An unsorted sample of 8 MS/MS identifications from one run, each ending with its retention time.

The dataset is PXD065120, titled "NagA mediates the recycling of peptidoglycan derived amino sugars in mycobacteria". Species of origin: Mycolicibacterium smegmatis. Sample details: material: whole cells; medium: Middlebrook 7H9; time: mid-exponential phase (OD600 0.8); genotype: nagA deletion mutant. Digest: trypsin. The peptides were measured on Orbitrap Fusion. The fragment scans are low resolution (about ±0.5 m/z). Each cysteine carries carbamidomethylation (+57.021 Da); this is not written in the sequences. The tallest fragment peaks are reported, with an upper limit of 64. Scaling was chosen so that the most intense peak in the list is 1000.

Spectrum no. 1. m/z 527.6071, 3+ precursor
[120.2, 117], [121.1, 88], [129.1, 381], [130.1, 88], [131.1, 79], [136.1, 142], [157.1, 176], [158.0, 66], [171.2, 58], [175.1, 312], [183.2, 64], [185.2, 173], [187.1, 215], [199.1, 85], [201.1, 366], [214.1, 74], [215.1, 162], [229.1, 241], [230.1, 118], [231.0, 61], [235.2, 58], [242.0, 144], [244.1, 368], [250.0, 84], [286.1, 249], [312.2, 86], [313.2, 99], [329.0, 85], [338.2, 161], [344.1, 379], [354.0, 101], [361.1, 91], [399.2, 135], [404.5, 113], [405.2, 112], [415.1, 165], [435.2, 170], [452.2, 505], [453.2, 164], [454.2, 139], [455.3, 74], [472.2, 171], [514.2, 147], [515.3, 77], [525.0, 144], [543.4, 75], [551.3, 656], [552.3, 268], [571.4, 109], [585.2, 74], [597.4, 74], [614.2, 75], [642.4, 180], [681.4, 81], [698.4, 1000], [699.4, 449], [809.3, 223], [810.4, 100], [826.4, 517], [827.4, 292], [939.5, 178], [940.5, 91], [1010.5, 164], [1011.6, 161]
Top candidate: GADLDVALQFVNYR
Chance of being right: 99%
Other possibilities: n/a
Peak assignments:
y1: 175.1
y2: 338.2
y3: 452.2
y4: 551.3
y5: 698.4
y6: 826.4
y7: 939.5
y8: 1010.5
b2: 129.1
b3: 244.1
b5: 472.2
b6: 571.4
b7: 642.4
y1-H2O: 157.1
y3-NH3: 435.2
F immonium: 120.2
Y immonium: 136.1
y3+i: 453.2
y4+i: 552.3
y5+i: 699.4
y6+i: 827.4
y7+i: 940.5
Elution time: 98.6 minutes

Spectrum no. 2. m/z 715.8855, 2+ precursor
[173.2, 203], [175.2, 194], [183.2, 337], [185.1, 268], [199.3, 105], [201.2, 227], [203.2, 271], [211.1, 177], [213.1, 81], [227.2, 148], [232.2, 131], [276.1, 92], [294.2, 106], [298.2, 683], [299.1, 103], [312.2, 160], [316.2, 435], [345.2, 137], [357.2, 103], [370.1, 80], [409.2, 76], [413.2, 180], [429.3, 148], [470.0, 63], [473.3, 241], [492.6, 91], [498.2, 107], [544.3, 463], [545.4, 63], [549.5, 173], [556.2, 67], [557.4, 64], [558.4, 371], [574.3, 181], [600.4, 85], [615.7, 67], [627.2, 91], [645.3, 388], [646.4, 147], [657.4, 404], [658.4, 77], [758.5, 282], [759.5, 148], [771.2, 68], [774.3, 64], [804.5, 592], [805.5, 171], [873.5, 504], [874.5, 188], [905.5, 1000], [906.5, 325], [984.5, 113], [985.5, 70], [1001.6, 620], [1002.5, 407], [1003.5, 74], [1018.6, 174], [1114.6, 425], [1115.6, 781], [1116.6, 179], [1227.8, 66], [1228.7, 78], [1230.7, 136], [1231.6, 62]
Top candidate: AEDPITFLAQLGR
Chance of being right: 99%
Other possibilities: n/a
Peak assignments:
y1: 175.2
y2: 232.2
y3: 345.2
y4: 473.3
y5: 544.3
y6: 657.4
y7: 804.5
y8: 905.5
y9: 1018.6
y10: 1115.6
y10^2: 558.4
y11: 1230.7
b2: 201.2
b3: 316.2
b4: 413.2
b6: 627.2
b7: 774.3
y9-NH3: 1001.6
y10-H2O^2: 549.5
b3-H2O: 298.2
a2: 173.2
a5: 498.2
a12: 1228.7
y5+i: 545.4
y6+i: 658.4
y7+i: 805.5
y8+i: 906.5
y9-NH3+i: 1002.5
y10+i: 1116.6
y11+i: 1231.6
Elution time: 105.6 minutes

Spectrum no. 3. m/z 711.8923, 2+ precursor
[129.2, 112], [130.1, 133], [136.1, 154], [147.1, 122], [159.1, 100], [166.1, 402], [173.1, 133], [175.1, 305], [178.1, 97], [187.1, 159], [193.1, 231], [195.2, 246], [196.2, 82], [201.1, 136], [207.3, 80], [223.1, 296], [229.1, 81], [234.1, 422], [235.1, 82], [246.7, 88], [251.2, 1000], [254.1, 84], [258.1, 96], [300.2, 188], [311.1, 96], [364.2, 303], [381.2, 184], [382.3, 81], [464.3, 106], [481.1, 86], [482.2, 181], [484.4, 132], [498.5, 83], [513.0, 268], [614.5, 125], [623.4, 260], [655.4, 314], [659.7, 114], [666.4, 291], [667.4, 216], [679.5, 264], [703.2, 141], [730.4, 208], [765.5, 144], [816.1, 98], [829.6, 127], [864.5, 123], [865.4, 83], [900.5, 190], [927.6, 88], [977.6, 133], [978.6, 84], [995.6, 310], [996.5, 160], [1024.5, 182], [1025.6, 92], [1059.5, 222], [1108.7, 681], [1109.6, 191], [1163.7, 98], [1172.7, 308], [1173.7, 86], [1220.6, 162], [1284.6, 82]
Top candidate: IHLDDVVM(ox)PVLR
Chance of being right: 99%
Other possibilities: n/a
Peak assignments:
y1: 175.1
y4: 484.4
y6: 730.4
y7: 829.6
y9: 1059.5
y10: 1172.7
y11^2: 655.4
b2: 251.2
b3: 364.2
a2: 223.1
a11: 1220.6
y10+i: 1173.7
Elution time: 63.2 minutes

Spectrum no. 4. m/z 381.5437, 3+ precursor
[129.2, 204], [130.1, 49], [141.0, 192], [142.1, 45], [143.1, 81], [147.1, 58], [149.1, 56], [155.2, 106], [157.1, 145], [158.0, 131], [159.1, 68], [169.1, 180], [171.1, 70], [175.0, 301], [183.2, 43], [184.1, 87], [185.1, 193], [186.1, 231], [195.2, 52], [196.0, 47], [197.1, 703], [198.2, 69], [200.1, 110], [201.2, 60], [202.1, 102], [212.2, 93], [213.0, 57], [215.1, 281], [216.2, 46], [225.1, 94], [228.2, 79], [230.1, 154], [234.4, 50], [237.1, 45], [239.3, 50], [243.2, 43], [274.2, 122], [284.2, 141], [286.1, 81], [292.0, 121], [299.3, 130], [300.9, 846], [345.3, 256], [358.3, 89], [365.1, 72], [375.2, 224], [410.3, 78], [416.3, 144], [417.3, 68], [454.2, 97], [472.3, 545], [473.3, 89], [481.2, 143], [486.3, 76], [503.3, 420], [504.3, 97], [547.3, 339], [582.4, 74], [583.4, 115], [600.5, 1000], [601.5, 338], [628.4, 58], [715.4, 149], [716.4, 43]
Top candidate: ELANDPSLRK
Chance of being right: 99%
Other possibilities: n/a
Peak assignments:
y1: 147.1
y3: 416.3
y4: 503.3
y5: 600.5
y5^2: 300.9
y6: 715.4
y6^2: 358.3
b2: 243.2
y1-H2O: 129.2
y4-NH3: 486.3
b2-H2O: 225.1
a2: 215.1
a3 or y2-NH3: 286.1
y4+i: 504.3
y5+i: 601.5
y6+i: 716.4
Elution time: 22.4 minutes

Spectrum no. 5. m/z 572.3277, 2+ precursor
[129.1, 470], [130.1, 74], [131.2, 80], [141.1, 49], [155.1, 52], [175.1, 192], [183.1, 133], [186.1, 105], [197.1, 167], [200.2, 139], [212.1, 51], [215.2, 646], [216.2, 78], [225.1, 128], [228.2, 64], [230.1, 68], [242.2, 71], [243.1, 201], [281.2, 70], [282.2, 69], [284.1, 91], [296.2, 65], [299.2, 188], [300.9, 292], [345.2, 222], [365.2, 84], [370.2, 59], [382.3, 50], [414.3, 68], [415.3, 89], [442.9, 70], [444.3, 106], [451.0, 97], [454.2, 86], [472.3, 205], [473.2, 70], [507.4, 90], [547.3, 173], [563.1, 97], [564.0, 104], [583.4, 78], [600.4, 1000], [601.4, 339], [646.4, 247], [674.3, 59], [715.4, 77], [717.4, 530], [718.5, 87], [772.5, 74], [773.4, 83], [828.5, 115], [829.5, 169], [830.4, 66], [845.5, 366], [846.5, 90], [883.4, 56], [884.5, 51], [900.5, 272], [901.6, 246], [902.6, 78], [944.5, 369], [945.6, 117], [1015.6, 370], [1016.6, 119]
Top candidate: KAVQAVSDAVR
Chance of being right: 99%
Other possibilities: n/a
Peak assignments:
y1: 175.1
y3: 345.2
y5: 547.3
y6: 646.4
y7: 717.4
y8: 845.5
y9: 944.5
y10: 1015.6
b2: 200.2
b3: 299.2
y8-H2O^2: 414.3
b2-NH3: 183.1
b3-H2O: 281.2
y7+i: 718.5
y8+i: 846.5
y9+i: 945.6
y10+i: 1016.6
Elution time: 22.3 minutes

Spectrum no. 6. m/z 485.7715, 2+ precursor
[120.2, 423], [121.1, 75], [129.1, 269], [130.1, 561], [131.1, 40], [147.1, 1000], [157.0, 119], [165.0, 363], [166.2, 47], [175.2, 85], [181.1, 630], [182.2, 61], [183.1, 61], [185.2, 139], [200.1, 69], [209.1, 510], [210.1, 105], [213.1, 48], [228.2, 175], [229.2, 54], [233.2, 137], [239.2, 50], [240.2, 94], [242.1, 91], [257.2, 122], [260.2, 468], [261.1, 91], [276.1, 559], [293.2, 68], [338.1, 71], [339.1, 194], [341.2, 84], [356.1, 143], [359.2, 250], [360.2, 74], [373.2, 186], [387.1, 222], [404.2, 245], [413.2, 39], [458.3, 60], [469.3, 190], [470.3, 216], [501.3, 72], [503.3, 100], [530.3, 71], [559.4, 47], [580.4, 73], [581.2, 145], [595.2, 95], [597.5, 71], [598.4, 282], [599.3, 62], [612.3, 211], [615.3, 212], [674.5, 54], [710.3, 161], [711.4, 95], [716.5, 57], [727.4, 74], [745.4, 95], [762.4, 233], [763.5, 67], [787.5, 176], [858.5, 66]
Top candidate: (pyro)-QPFQQVIK
Chance of being right: 99%
Other possibilities: n/a
Peak assignments:
y1: 147.1
y2: 260.2
y3: 359.2
y5: 615.3
y6: 762.4
b2: 209.1
b3: 356.1
b5: 612.3
y1-H2O: 129.1
y1-NH3: 130.1
y2-H2O: 242.1
y3-H2O: 341.2
y4-H2O: 469.3
y4-NH3: 470.3
y5-NH3: 598.4
b3-H2O: 338.1
b3-NH3: 339.1
b5-NH3: 595.2
a2: 181.1
F immonium: 120.2
y3+i: 360.2
y5-NH3+i: 599.3
y6+i: 763.5
Elution time: 69.8 minutes

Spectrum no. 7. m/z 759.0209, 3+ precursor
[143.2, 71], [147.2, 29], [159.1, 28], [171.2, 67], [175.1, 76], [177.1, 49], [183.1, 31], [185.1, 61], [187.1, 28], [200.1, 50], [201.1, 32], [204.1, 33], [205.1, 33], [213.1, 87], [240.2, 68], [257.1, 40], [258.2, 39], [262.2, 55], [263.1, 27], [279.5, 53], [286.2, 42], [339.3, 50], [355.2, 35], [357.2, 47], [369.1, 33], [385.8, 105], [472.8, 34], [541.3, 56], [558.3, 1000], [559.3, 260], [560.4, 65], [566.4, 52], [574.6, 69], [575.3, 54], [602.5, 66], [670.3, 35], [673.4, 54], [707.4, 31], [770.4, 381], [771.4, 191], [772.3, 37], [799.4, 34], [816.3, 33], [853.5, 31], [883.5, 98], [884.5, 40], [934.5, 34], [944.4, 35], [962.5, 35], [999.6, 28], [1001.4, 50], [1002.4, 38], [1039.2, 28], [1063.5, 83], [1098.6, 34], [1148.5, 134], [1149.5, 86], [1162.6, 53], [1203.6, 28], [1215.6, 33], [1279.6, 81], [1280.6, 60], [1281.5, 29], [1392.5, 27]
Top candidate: GFQSIHESDM(ox)MLLPDPNTAR
Chance of being right: 95%
Other possibilities: GFQSIHESDMM(ox)LLPDPNTAR - 5%
Same sequence; the site is what is uncertain.
Peak assignments for the leading candidate:
y1: 175.1
y5: 558.3
y6: 673.4
y7: 770.4
y7^2: 385.8
y8: 883.5
b2: 205.1
b6: 670.3
b7: 799.4
b9: 1001.4
b10: 1148.5
b11: 1279.6
b12: 1392.5
y5-NH3: 541.3
b2-H2O: 187.1
a2: 177.1
y5+i: 559.3
y7+i: 771.4
y8+i: 884.5
b9+i: 1002.4
b10+i: 1149.5
b11+i: 1280.6
Elution time: 63.1 minutes

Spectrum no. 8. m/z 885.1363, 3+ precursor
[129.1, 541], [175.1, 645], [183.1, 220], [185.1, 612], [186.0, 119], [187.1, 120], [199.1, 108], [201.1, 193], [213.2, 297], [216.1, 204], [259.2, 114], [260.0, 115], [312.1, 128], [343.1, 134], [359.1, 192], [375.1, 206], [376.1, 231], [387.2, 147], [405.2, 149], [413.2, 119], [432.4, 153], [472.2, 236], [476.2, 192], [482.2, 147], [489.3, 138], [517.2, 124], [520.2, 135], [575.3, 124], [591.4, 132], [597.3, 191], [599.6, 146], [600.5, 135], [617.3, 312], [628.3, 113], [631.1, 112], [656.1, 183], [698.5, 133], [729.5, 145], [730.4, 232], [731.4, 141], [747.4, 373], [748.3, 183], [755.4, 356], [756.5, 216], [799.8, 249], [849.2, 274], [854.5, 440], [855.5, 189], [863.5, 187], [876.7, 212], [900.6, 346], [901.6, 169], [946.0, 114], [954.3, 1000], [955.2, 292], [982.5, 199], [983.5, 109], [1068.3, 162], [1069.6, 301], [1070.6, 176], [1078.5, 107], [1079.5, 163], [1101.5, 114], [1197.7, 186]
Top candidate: KFEDAGVPIVGDDIKSQVGATITHR
Chance of being right: 99%
Other possibilities: n/a
Peak assignments:
y1: 175.1
y2: 312.1
y3: 413.2
y6: 698.5
y7: 755.4
y8: 854.5
y9: 982.5
y10: 1069.6
y11: 1197.7
y12^2: 656.1
y15^2: 799.8
y16^2: 849.2
y18^2: 954.3
b3: 405.2
b4: 520.2
b5: 591.4
b7: 747.4
b17^2: 900.6
b2-NH3: 259.2
b3-H2O: 387.2
b7+i: 748.3
y7+i: 756.5
y8+i: 855.5
y9+i: 983.5
y10+i: 1070.6
Elution time: 61.1 minutes